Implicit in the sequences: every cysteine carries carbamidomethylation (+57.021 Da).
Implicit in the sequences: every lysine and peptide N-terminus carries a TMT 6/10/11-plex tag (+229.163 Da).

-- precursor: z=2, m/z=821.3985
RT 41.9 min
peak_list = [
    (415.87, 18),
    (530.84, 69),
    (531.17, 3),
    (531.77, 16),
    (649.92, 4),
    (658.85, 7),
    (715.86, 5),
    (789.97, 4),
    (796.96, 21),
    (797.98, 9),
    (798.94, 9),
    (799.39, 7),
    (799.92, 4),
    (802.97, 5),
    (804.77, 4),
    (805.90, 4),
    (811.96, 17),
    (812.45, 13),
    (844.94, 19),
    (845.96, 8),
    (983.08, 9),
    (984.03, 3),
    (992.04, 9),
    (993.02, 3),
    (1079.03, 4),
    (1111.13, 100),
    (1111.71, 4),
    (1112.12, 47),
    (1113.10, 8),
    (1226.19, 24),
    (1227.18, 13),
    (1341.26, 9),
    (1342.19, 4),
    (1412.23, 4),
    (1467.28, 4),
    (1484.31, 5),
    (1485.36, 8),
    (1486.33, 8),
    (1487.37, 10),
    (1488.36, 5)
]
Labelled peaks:
649.92  y6
796.96  y7 +F
983.08  y9 +GE
1111.13  y11 +GA
1226.19  y12 +D
1341.26  y13 +D
415.87  b2 +AD
530.84  b3 +D
658.85  b5 +GA
715.86  b6 +G
844.94  b7 +E
992.04  b8 +F
1079.03  b9 +S
1467.28  b13
811.96  precursor-H2O++
797.98  y7 13C
845.96  b7 13C
984.03  y9 13C
993.02  b8 13C
1227.18  y12 13C
1342.19  y13 13C
Sequence: ADDGAGEFSTSVTR (confidence 99%)
Modifications: only the fixed ones; Error: -1.2 ppm; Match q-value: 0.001; Source protein: Laminin subunit alpha-5 (LAMA5, O15230); Residues: 3583-3596; Taxon: Homo sapiens; Neutral mass: 1640.782 Da; Order not shown by the fragments: G4-A5, T10-T13

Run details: The biological material was derived from Homo sapiens. Capsules decellularized, lysed in SDS, S-trap trypsin digestion, TMT 11-plex labeling, pH 9 reversed-phase step elution by ACN percentage, then low-pH C18 nanoLC on Orbitrap Fusion with MS3 reporter detection. Experimental condition: material: lens capsule; fraction: 17% acetonitrile elution step. The digest was prepared with trypsin. The spectra come from Orbitrap Fusion, and fragmentation was by CID. Fragment tolerance: 0.5 m/z.